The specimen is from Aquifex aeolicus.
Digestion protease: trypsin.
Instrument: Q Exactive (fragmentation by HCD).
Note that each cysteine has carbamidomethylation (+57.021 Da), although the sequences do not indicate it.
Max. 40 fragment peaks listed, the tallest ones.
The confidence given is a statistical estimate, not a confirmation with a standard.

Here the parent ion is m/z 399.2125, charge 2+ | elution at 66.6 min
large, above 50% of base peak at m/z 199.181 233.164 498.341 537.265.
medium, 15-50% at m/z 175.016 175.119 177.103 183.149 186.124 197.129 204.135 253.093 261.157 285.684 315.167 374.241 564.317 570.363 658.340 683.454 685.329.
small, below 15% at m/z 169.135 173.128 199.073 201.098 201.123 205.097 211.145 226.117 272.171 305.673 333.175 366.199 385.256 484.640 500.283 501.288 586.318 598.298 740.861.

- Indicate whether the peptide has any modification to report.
  None to report.

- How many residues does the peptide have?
  Number of residues: 7.

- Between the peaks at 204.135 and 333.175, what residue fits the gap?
  The interval measures 129.040 and matches glutamate (E), residue mass 129.043.

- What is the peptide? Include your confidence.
  FIGFEGK 85% / something unlisted 15%

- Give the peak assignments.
  m/z 186.124: y2-H2O
m/z 204.135: y2
m/z 233.164: a2
m/z 261.157: b2
m/z 315.167: y3-H2O
m/z 333.175: y3
m/z 537.265: y5

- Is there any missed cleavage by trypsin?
  No, none.